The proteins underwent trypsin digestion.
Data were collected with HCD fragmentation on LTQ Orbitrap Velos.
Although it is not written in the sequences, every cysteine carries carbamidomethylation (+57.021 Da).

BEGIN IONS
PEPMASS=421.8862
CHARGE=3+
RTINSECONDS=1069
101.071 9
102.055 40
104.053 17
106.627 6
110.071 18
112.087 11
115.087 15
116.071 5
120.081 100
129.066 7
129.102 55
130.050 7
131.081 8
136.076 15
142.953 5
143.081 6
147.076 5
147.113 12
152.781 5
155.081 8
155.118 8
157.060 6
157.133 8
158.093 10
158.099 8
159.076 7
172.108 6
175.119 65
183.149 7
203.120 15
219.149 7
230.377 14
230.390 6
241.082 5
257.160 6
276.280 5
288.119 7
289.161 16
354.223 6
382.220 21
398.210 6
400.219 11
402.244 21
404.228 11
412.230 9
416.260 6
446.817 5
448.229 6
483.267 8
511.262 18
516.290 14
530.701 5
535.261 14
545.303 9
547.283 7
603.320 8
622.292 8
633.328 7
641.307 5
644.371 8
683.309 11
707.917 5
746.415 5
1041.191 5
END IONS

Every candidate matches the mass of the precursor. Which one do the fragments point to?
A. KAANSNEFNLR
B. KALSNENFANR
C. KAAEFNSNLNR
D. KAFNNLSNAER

KAAEFNSNLNR, option C. The matched b and y ions number 2 for A, 2 for B, 7 for C and 1 for D.

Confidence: firm
Identified fragments: E immonium (102.06) | R-NH3 immonium (112.09) | F immonium (120.08) | y1-NH3 (158.09) | y1 (175.12) | y2 (289.16) | b4 (400.22) | y3 (402.24) | y4 (516.29) | b5 (547.28) | y5 (603.32)
Probable co-eluting peptide: RGPAEESSSWR/3 at m/z 421.20, with b4 (382.22) | y3 (448.23) | b5 (511.26) | y4 (535.26) | y5 (622.29)